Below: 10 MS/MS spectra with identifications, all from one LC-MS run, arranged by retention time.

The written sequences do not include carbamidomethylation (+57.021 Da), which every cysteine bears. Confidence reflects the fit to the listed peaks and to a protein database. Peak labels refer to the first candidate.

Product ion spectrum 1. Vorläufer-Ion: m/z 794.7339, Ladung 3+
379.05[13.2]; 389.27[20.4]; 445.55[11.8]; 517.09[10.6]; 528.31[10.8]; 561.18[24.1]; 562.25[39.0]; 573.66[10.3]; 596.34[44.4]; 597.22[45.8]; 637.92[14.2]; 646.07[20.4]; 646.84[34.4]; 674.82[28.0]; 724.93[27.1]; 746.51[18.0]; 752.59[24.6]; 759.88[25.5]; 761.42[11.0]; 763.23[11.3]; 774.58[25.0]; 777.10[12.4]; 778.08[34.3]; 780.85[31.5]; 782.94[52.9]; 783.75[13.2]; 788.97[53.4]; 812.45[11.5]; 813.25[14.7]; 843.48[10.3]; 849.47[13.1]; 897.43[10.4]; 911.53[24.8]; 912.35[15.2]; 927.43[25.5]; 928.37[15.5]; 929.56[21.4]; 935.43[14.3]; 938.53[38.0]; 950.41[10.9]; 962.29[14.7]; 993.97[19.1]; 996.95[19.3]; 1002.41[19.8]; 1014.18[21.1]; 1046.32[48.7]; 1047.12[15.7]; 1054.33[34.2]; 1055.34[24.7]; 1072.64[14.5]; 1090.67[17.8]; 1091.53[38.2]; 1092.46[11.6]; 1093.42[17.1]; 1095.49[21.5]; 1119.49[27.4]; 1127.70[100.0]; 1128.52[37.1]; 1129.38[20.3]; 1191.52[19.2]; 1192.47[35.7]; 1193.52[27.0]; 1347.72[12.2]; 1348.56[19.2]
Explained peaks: 517.09 y4; 597.22 b10(2+); 935.43 b8; 996.95 y18(2+); 1054.33 y19(2+) or b19(2+); 1091.53 y10 or b9; 1127.70 y20(2+); 1192.47 b10; 1193.52 b10 iso1
Suggested sequence: KM[+15.9949]NLESSERTVSDLTASLQEK
Assignment confidence: 0.95

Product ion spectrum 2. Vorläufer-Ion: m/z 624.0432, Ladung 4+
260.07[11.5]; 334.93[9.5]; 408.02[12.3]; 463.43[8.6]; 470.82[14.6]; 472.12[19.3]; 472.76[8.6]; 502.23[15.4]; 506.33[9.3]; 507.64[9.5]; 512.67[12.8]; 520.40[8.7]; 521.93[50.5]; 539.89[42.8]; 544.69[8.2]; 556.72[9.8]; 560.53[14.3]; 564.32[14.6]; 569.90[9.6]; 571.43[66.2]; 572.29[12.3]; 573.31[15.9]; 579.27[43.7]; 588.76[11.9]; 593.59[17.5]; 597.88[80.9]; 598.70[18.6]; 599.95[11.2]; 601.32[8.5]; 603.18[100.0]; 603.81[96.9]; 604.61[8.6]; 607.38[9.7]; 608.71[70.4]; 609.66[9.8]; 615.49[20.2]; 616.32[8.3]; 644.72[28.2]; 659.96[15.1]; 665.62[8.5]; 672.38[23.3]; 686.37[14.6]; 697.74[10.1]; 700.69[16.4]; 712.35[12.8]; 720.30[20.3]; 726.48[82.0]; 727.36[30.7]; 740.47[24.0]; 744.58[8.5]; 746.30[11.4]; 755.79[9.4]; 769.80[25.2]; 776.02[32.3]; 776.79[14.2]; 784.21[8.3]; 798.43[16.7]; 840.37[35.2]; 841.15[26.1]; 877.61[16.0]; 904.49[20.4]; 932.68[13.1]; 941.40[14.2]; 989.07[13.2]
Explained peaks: 260.07 y2; 408.02 b7(2+); 472.12 b4 or b8(2+); 521.93 b9(2+); 573.31 b5; 601.32 y10(2+); 603.18 b10(2+); 644.72 y11(2+); 686.37 b6; 726.48 y12(2+); 776.02 y13(2+); 840.37 y14(2+); 904.49 y15(2+)
Suggested sequence: RVSETLQEVYSSDWDGHEDLK
Assignment confidence: 0.99

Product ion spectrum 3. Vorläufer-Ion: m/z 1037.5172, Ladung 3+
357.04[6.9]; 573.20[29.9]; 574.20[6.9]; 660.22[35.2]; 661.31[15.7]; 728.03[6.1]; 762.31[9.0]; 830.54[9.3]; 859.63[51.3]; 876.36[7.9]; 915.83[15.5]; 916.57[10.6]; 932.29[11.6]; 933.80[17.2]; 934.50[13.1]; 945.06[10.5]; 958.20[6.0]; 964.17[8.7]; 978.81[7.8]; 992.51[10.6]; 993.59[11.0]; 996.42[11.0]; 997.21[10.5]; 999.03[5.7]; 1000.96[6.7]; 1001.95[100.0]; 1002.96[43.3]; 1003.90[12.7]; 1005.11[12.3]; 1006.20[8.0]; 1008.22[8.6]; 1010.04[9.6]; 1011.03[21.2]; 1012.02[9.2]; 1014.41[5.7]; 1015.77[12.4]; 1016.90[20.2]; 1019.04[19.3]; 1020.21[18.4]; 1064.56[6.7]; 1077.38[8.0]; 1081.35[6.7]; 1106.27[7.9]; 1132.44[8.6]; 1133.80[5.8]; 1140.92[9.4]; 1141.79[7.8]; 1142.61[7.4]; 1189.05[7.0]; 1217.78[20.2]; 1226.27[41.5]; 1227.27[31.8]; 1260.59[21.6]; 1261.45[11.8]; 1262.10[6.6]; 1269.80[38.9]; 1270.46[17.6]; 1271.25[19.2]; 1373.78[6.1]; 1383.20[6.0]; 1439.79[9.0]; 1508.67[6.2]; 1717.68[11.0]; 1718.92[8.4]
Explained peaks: 573.20 y5; 574.20 y5 iso1; 660.22 y6; 661.31 y6 iso1; 830.54 y8; 876.36 b17(2+); 932.29 b9; 1001.95 y18-H2O(2+); 1011.03 y18(2+); 1077.38 b20(2+); 1132.44 b21-NH3(2+) or b21-H2O(2+); 1140.92 b21(2+); 1226.27 b23(2+); 1260.59 b24-H2O(2+); 1269.80 b24(2+)
Suggested sequence: GNNILIVAHASSLEACTCQLQGLSPQNSK
Assignment confidence: 0.90

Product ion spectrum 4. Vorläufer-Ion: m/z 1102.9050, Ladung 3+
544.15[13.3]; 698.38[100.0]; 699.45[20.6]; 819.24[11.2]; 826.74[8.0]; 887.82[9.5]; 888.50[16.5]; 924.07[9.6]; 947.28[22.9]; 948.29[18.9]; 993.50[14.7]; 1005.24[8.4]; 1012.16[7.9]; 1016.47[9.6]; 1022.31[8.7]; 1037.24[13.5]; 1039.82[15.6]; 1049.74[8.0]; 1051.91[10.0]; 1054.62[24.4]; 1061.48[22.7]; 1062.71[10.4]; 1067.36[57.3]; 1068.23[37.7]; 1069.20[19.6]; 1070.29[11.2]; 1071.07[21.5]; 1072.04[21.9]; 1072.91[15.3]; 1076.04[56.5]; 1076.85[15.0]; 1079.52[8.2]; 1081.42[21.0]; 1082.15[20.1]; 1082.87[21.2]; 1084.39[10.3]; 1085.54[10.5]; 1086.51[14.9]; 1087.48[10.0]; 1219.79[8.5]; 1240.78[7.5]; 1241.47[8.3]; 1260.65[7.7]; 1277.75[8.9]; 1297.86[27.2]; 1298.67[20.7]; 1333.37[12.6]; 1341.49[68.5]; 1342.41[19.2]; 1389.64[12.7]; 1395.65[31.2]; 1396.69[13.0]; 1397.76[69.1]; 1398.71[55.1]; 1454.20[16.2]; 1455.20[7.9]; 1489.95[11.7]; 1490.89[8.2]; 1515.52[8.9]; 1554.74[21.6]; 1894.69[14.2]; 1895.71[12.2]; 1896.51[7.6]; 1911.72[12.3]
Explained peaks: 544.15 y5 or y11(2+); 698.38 y14(2+); 887.82 y17(2+); 1005.24 b18(2+); 1067.36 b10-NH3; 1068.23 b10-NH3 iso1; 1084.39 b10; 1086.51 y11; 1087.48 y11 iso1; 1240.78 y23(2+); 1297.86 y24(2+); 1341.49 y25(2+); 1395.65 y14; 1396.69 y14 iso1; 1397.76 y26(2+); 1454.20 y27(2+); 1489.95 y28(2+); 1554.74 y29(2+)
Suggested sequence: QAEAILSNQEYTLAHLEPPDSLAAAEAGIRK
Assignment confidence: 0.90

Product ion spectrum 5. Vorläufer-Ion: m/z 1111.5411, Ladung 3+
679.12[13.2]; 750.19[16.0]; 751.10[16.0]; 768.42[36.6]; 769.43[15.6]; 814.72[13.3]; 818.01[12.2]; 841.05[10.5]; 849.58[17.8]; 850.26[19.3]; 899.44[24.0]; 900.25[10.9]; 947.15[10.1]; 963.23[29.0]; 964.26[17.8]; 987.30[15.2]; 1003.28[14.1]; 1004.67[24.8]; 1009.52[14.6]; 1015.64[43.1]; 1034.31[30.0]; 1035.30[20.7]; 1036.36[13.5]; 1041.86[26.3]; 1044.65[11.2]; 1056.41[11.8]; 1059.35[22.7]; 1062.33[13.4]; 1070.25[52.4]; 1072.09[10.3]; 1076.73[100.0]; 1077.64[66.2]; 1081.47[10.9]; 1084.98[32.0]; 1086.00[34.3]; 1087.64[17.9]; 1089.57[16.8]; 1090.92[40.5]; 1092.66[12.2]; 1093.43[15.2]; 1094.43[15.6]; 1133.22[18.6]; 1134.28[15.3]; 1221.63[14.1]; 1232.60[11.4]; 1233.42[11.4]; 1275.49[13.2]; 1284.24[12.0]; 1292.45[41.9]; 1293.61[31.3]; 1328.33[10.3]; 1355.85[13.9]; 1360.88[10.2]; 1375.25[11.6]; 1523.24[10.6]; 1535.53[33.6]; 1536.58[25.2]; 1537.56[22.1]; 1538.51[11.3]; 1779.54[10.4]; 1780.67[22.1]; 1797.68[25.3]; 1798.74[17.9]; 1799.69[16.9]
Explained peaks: 679.12 y6; 750.19 y7; 768.42 y15(2+); 818.01 y16(2+); 850.26 b16(2+); 899.44 b17(2+); 963.23 y9; 964.26 y9 iso1; 1034.31 y10; 1035.30 y10 iso1; 1133.22 y11; 1134.28 y11 iso1; 1233.42 b24-H2O(2+); 1292.45 b25(2+); 1535.53 y15; 1536.58 y15 iso1; 1797.68 b17; 1798.74 b17 iso1
Suggested sequence: VTYTTPFQATTSSLEAVPFASVANVACGDEAK
Assignment confidence: 0.90

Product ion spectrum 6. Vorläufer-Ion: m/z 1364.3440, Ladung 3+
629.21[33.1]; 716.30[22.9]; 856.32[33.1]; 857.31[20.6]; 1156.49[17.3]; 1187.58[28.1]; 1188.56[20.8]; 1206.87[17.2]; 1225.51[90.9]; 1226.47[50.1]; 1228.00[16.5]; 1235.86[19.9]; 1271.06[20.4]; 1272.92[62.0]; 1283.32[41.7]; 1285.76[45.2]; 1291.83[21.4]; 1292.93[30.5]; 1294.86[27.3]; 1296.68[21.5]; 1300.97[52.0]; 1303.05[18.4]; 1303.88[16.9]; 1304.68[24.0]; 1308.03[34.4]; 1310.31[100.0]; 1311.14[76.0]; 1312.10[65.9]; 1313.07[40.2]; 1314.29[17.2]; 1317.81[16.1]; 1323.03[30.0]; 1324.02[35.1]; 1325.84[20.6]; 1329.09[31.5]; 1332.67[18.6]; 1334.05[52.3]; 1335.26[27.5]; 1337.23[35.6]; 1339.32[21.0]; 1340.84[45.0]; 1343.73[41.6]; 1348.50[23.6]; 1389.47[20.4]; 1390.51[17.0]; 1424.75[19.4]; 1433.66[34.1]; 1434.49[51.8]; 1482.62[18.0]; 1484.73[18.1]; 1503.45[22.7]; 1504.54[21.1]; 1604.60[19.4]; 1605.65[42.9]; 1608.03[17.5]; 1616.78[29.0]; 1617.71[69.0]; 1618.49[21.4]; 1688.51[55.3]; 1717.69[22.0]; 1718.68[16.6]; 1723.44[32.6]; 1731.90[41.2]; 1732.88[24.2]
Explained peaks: 629.21 y5; 716.30 y6; 1187.58 b23(2+); 1225.51 y11; 1272.92 y35(3+); 1294.86 b25(2+); 1296.68 y23(2+); 1389.47 y25(2+); 1433.66 b27(2+) or y26(2+); 1482.62 b15-NH3 or b28(2+); 1503.45 y13; 1504.54 y13 iso1; 1604.60 y14; 1688.51 b32(2+); 1717.69 y15; 1718.68 y15 iso1; 1731.90 b33(2+)
Suggested sequence: STSPPSERPLSSSEGLESDFLAVLTDYPSPDISPPIFR
Assignment confidence: 0.90

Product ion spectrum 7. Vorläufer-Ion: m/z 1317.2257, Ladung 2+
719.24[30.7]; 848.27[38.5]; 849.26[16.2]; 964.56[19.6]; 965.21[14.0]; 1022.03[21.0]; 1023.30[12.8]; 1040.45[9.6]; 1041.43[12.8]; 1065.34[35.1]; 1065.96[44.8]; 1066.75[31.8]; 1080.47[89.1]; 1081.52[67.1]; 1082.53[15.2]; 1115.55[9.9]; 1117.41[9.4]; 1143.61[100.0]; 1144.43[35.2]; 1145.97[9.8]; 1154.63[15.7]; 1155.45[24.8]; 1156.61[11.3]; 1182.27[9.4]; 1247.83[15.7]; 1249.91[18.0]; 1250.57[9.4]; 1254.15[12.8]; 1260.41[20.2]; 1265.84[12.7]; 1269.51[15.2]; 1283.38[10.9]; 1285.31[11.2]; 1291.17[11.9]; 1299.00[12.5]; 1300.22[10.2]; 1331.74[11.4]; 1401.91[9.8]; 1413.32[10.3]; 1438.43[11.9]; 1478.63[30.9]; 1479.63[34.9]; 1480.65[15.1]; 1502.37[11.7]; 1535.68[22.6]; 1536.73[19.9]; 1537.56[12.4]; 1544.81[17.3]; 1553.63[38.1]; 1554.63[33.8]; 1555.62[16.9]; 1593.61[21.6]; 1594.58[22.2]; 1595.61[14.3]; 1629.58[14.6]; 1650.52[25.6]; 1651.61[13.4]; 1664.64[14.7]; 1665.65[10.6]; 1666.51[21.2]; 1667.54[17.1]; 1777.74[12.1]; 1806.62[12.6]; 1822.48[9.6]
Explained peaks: 1040.45 b10; 1080.47 y9; 1081.52 y9 iso1; 1155.45 b11; 1156.61 b11 iso1; 1478.63 y13; 1479.63 y13 iso1; 1535.68 b15-H2O; 1536.73 b15-H2O iso1; 1553.63 b15; 1554.63 b15 iso1; 1593.61 y14; 1594.58 y14 iso1; 1664.64 y15; 1665.65 y15 iso1; 1777.74 y16
Suggested sequence: VQSLVDTILADPDSVPPIDVLWIK
Assignment confidence: 0.90

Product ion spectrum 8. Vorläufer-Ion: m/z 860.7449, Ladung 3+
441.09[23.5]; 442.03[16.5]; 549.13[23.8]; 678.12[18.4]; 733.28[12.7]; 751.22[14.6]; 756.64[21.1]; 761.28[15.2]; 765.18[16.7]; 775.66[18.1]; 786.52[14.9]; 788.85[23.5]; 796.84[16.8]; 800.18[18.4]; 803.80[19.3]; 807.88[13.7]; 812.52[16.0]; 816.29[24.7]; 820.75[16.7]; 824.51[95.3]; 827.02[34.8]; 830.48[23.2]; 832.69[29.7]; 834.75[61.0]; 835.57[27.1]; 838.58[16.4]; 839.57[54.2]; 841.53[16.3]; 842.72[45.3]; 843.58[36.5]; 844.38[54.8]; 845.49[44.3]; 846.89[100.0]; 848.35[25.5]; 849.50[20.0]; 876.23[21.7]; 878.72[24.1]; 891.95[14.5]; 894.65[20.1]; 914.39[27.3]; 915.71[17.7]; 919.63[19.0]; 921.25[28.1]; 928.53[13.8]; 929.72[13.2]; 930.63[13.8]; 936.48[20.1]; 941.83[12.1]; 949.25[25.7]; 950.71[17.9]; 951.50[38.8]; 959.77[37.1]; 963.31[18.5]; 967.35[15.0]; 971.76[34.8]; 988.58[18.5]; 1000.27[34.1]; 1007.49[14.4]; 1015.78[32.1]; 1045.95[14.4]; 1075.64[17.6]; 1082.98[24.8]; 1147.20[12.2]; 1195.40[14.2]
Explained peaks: 549.13 y4; 733.28 y6; 761.28 y13(2+); 834.75 y14(2+) or y7; 891.95 y15(2+); 959.77 b17(2+); 963.31 y8; 1147.20 b20(2+)
Suggested sequence: ITDFSFSDFELSDLETALCTIR
Assignment confidence: 0.90

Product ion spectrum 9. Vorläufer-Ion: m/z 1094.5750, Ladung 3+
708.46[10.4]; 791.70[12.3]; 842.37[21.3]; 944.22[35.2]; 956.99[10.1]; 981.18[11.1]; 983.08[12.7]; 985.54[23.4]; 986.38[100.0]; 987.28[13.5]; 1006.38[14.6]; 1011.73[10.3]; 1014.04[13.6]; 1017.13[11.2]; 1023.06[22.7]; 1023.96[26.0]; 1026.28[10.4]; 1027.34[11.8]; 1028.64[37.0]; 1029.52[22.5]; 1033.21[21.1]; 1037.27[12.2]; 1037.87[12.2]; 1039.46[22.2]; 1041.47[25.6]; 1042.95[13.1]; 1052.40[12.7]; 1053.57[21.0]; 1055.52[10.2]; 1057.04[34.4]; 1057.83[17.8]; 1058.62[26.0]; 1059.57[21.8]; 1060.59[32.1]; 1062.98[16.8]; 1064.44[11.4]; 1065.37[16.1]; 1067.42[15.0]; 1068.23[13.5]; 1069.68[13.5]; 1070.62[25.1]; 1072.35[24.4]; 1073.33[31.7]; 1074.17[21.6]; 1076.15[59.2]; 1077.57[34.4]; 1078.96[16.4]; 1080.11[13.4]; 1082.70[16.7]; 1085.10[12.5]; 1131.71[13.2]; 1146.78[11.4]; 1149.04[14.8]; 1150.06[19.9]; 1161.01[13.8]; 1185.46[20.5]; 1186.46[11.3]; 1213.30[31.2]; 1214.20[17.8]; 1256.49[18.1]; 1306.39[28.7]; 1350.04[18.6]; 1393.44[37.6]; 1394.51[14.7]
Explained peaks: 944.22 y9; 956.99 b20(2+); 985.54 b11; 1006.38 y19(2+); 1041.47 y20(2+); 1057.04 y33(3+); 1077.57 b23(2+) or y21(2+); 1149.04 y23(2+); 1185.46 y12; 1186.46 y12 iso1; 1213.30 y25(2+); 1306.39 y27(2+); 1350.04 y28(2+); 1393.44 y29(2+)
Suggested sequence: LPSQASSSVGAGSAAELVYHLAGALGTELQGLAR
Assignment confidence: 0.90

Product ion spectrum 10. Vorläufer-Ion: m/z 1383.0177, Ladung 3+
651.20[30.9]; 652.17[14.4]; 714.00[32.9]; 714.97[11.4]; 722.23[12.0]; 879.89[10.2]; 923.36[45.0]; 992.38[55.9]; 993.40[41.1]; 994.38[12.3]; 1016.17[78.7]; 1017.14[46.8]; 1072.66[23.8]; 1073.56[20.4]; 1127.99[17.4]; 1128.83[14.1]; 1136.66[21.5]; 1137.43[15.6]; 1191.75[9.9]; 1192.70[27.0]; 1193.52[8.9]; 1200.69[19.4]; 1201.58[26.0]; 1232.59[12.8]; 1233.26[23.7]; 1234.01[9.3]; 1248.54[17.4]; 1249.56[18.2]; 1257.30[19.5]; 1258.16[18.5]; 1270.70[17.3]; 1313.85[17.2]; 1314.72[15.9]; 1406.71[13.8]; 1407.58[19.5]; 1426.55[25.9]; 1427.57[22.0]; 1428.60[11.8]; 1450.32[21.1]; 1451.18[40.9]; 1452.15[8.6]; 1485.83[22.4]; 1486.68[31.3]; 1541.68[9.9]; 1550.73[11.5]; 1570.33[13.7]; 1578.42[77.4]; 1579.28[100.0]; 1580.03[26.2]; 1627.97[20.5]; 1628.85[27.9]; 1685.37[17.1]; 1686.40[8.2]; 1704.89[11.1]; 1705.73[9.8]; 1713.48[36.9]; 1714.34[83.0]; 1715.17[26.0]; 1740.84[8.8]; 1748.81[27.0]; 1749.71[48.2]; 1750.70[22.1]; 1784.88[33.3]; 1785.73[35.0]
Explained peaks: 651.20 b6; 652.17 b6 iso1; 714.00 y12(2+); 722.23 b7; 992.38 b10; 993.40 b10 iso1; 1016.17 y18(2+); 1072.66 y19(2+); 1136.66 y20(2+); 1192.70 y10; 1193.52 y10 iso1; 1200.69 y21(2+); 1232.59 y35(3+); 1248.54 b13; 1257.30 y22(2+); 1313.85 y23(2+); 1406.71 y25(2+); 1426.55 y12; 1427.57 y12 iso1; 1450.32 y26(2+); 1485.83 y27(2+); 1541.68 y13; 1578.42 y29(2+); 1627.97 y30(2+); 1713.48 y32(2+); 1748.81 y33(2+)
Suggested sequence: [-17.0265]-QNLLQAAGNVGQASGELLQQIGESDTDPHFQDVLMQLAK
Assignment confidence: 0.90

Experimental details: The sample was digested using trypsin. Fragmentation | CID. Fragment m/z values are accurate only to about 0.5.